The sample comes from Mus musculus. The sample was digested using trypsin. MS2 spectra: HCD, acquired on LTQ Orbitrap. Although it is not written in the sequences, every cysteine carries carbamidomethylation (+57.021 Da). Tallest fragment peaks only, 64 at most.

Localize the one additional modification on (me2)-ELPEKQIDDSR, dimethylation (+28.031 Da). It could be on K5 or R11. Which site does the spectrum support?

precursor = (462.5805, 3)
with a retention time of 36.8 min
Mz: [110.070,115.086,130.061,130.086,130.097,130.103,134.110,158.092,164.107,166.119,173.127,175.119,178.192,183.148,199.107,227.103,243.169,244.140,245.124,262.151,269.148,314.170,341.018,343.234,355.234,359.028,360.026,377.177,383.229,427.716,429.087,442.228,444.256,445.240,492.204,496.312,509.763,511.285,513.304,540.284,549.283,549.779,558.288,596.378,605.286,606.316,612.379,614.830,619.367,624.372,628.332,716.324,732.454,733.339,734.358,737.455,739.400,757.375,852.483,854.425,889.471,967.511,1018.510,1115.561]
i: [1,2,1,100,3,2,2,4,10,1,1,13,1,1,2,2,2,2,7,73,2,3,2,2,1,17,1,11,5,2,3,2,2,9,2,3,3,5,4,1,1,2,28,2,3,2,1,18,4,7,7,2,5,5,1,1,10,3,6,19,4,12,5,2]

Judged by y1 at 175.119, y2 at 262.151 and y3 at 377.177, the fit is to K5 and not to R11. Localized to K5: (me2)-ELPEK(me2)QIDDSR.

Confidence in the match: 90%
Assigned peaks: a1 130.086 | y1-NH3 158.092 | y1 175.119 | internal-PE-CO 199.107 | internal-PE 227.103 | a2 243.169 | y2-H2O 244.140 | y2-NH3 245.124 | y2 262.151 | y3 377.177 | internal-PEK(me2) 383.229 | y7 2+ 445.240 | y4 492.204 | internal-LPEK(me2) 496.312 | y8 2+ 509.763 | internal-PEK(me2)Q 511.285 | internal-K(me2)QID 513.304 | y9-H2O 2+ 549.283 | y9-NH3 2+ 549.779 | y9 2+ 558.288 | y5 605.286 | b10 2+ 606.316 | y10 2+ 614.830 | internal-PEK(me2)QI 624.372 | y6-NH3 716.324 | y6 733.339 | internal-PEK(me2)QID 739.400 | y7 889.471 | y8 1018.510 | y9 1115.561